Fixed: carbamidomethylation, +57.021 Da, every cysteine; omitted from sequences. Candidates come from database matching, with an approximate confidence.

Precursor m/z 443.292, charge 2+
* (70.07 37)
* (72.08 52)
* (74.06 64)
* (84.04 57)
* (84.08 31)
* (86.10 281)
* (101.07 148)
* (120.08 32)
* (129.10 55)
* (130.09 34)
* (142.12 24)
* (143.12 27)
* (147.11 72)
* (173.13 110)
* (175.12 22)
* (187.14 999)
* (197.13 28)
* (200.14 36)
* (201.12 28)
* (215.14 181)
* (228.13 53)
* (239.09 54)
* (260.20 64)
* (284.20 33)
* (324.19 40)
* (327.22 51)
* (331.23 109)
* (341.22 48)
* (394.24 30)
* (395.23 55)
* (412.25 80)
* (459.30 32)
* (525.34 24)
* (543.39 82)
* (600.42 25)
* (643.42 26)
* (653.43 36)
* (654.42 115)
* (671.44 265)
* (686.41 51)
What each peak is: 72.08 is immonium V | 74.06 is a(1) | 84.04 is immonium Q-NH3 | 84.08 is immonium K-NH3 | 86.10 is immonium L/I | 101.07 is immonium Q | 129.10 is y(1)-H2O | 130.09 is y(1)-NH3 | 147.11 is y(1) | 187.14 is a(2) | 197.13 is b(2)-H2O | 200.14 is QV-CO internal | 215.14 is b(2) | 228.13 is QV internal | 260.20 is y(2) | 284.20 is VIA internal | 331.23 is y(3) | 341.22 is IQV internal | 412.25 is QVIA internal | 543.39 is y(5) | 654.42 is y(6)-NH3 | 671.44 is y(6)
Call: TIQVIALK [confident]
PTMs: none; Molecular formula: C41H76N10O11; Explained intensity: 80%; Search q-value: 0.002; Precursor neutral mass: 884.569 Da; Termini: one end was not made by the enzyme; Order taken from the database: T1-I2, V4-I5

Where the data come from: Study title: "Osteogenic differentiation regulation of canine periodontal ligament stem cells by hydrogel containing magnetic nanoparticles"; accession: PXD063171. The biological material was derived from Canis lupus lupus. The sample: material: periodontal ligament stem cells. For digestion, trypsin was used. The data come from Q Exactive.